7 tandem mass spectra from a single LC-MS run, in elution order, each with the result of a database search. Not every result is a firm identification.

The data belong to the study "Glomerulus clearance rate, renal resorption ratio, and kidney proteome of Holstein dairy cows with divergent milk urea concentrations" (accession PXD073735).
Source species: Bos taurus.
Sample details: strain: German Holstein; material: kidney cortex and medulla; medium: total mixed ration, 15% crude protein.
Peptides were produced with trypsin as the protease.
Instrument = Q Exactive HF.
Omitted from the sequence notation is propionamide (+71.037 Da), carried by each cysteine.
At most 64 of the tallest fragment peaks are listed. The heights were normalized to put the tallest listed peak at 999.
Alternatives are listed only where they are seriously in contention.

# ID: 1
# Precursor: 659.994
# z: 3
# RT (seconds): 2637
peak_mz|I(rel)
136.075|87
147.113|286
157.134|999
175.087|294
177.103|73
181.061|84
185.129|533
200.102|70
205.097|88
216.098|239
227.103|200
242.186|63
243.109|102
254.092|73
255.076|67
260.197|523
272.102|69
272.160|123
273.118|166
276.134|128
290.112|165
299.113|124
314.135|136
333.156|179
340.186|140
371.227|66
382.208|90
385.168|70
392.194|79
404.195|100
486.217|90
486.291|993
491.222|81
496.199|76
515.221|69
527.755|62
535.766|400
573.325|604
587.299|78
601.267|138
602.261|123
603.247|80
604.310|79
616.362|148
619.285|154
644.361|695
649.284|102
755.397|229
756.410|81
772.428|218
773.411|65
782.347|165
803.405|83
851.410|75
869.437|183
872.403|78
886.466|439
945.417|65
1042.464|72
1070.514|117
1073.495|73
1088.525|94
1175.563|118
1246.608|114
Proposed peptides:
#1 ALSQGFQASW[+15.9949]NQASPEIK	fair
Assigned peaks: 147.11 -> y1; 157.13 -> a2; 177.10 -> internal GF-CO; 185.13 -> b2; 200.10 -> internal QA; 205.10 -> internal GF; 216.10 -> internal SQ; 227.10 -> internal PE; 242.19 -> y2-H2O; 243.11 -> internal NQ; 260.20 -> y2; 272.10 -> internal SW[+15.9949]-H2O; 272.16 -> b3; 273.12 -> internal SQG; 276.13 -> internal FQ; 290.11 -> internal SW[+15.9949]; 314.14 -> internal SPE; 333.16 -> internal QGF; 340.19 -> internal PEI; 371.23 -> y3-H2O; 382.21 -> b4-H2O; 404.20 -> internal GFQA; 486.29 -> y4; 535.77 -> y9-H2O++; 573.33 -> y5; 604.31 -> b6; 644.36 -> y6; 755.40 -> y7-NH3; 803.41 -> b8; 869.44 -> y8-NH3; 886.47 -> y8; 1175.56 -> y10; 1246.61 -> y11

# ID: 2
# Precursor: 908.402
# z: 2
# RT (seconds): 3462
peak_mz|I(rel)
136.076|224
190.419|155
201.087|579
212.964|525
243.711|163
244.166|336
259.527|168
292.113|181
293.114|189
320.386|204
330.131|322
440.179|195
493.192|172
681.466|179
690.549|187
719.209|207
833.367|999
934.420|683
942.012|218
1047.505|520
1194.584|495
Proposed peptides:
#1 AEEYEFLTPM[+31.9898]EEAPK	good
Chemical formula: C80H118N16O30S | Intensity explained: 68% | Bond coverage: 8 of 14
Assigned peaks: 136.08 -> imm. Y; 201.09 -> b2; 244.17 -> y2; 293.11 -> internal EY; 330.13 -> b3; 440.18 -> internal YEF; 493.19 -> b4; 833.37 -> y7; 934.42 -> y8; 1047.51 -> y9; 1194.58 -> y10

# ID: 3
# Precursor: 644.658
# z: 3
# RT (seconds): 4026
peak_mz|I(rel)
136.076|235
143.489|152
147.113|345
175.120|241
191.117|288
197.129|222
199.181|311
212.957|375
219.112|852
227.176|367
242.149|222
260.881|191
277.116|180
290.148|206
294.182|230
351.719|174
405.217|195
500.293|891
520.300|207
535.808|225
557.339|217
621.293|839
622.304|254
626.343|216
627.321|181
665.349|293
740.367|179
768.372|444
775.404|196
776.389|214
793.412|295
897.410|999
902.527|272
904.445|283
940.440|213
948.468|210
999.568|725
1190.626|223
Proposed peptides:
#1 RFSTEFELQQLEEFK with an M+1 precursor	firm
Chemical formula: C88H131N21O28 | Intensity explained: 35% | Bond coverage: 7 of 14
Assigned peaks: 147.11 -> y1; 294.18 -> y2; 405.22 -> y3-H2O; 621.29 -> b5; 665.35 -> y5; 768.37 -> b6; 775.40 -> y6-H2O; 776.39 -> y6-NH3; 793.41 -> y6; 897.41 -> b7; 904.45 -> y7-NH3

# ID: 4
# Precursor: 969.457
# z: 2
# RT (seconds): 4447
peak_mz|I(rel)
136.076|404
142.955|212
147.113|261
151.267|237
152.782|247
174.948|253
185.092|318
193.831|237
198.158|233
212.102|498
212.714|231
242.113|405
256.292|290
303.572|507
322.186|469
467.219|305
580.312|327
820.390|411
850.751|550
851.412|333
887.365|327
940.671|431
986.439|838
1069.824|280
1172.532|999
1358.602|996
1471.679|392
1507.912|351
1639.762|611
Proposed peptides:
#1 SPNPALWWVN[-17.0265]DQGDEVK	tentative
#2 SPNPALWWVNDQ[-17.0265]GDEVK	speculative
The fragments leave the site open.
Assigned peaks, assuming the first: 147.11 -> y1; 185.09 -> b2; 212.10 -> internal PN; 467.22 -> b5; 580.31 -> b6; 820.39 -> y14++; 887.37 -> y8; 986.44 -> y9; 1172.53 -> y10; 1358.60 -> y11; 1471.68 -> y12; 1639.76 -> y14

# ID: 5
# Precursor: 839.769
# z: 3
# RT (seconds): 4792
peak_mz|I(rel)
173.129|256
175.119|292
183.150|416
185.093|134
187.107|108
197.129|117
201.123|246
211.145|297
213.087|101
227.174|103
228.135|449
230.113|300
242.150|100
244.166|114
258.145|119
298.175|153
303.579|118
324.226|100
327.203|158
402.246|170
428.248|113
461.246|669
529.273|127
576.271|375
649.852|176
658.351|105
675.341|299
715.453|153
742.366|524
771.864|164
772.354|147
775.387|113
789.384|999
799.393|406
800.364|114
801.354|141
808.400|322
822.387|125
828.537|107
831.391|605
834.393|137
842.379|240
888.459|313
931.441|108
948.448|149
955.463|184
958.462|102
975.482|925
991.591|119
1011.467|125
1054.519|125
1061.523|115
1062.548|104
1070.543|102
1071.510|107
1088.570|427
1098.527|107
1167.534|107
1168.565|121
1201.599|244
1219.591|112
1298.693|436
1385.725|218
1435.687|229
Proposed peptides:
#1 LNVTSTW[+31.9898]NLASPLLSVNVDGTQR	good
Chemical formula: C108H177N31O38 | Intensity explained: 62% | Bond coverage: 16 of 22
Assigned peaks: 173.13 -> internal VT-CO; 175.12 -> y1; 183.15 -> internal PL-CO; 185.09 -> internal SP; 187.11 -> internal SV; 201.12 -> internal VT; 211.15 -> internal PL; 227.17 -> internal LL; 228.14 -> b2; 230.11 -> internal TQ; 298.18 -> internal SPL; 324.23 -> internal PLL; 327.20 -> b3; 428.25 -> b4; 461.25 -> y4; 576.27 -> y5; 649.85 -> y12++; 675.34 -> y6; 772.35 -> y7-NH3; 789.38 -> y7; 834.39 -> b7; 888.46 -> y8; 948.45 -> b8; 958.46 -> y9-NH3; 975.48 -> y9; 1061.52 -> b9; 1070.54 -> y10-H2O; 1088.57 -> y10; 1201.60 -> b11-H2O; 1219.59 -> b11; 1298.69 -> y12; 1385.73 -> y13

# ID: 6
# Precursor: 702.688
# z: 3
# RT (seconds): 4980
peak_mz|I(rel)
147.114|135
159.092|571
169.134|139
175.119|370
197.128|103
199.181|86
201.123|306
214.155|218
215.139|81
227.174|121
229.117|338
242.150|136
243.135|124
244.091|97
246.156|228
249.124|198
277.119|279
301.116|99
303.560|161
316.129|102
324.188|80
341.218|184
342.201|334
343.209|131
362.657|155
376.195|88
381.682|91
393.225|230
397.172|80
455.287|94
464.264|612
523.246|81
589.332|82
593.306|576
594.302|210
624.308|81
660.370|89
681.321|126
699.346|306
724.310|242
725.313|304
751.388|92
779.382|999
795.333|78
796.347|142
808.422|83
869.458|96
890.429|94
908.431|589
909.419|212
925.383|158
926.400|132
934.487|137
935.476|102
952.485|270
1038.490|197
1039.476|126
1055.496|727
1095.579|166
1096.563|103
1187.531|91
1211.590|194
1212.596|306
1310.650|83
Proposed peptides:
#1 QIVWN[+0.9840]GPVGVFEWEAFAR	good
#2 Q[+0.9840]IVWNGPVGVFEWEAFAR	speculative
The fragments leave the site open.
Chemical formula: C101H140N24O26 | Intensity explained: 57% | Bond coverage: 14 of 17
Assigned peaks, assuming the first: 159.09 -> imm. W; 169.13 -> internal PV-CO; 175.12 -> y1; 197.13 -> internal PV; 214.16 -> a2; 242.15 -> b2; 246.16 -> y2; 249.12 -> internal FE-CO; 277.12 -> internal FE; 316.13 -> internal EW; 324.19 -> b3-NH3; 341.22 -> b3; 376.20 -> y3-NH3; 381.68 -> y6-NH3++; 393.23 -> y3; 464.26 -> y4; 593.31 -> y5; 624.31 -> b5-H2O; 699.35 -> b6; 779.38 -> y6; 908.43 -> y7; 934.49 -> b9-H2O; 952.49 -> b9; 1055.50 -> y8; 1211.59 -> y10; 1310.65 -> y11

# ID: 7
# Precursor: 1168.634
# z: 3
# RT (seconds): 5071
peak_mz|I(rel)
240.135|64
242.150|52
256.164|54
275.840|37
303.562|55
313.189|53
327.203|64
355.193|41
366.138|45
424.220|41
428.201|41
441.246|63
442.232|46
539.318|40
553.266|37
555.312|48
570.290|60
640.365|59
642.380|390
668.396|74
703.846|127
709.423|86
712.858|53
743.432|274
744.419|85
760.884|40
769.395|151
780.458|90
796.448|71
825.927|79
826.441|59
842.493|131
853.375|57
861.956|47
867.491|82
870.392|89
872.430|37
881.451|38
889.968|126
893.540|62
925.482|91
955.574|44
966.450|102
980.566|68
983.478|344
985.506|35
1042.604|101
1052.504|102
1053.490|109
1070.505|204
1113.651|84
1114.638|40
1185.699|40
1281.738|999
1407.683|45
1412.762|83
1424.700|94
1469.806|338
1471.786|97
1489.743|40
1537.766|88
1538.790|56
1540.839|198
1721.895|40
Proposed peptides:
#1 AALANEDGQISPGSLLLAGAIAGMPAASLVTPADVIK with an M+1 precursor	firm
Chemical formula: C154H260N40O50S | Intensity explained: 67% | Bond coverage: 20 of 36
Assigned peaks: 240.14 -> internal PAA; 242.15 -> internal QI; 256.16 -> b3; 327.20 -> b4; 424.22 -> b5-NH3; 441.25 -> b5; 539.32 -> internal PAASLV; 553.27 -> b6-NH3; 570.29 -> b6; 642.38 -> y6; 743.43 -> y7; 842.49 -> y8; 853.38 -> b9-NH3; 870.39 -> b9; 955.57 -> y9; 966.45 -> b10-NH3; 983.48 -> b10; 1042.60 -> y10; 1052.50 -> b11-H2O; 1053.49 -> b11-NH3; 1070.51 -> b11; 1113.65 -> y11; 1281.74 -> y13; 1407.68 -> b15-NH3; 1412.76 -> y14; 1424.70 -> b15; 1469.81 -> y15; 1537.77 -> b16; 1540.84 -> y16; 1721.90 -> b18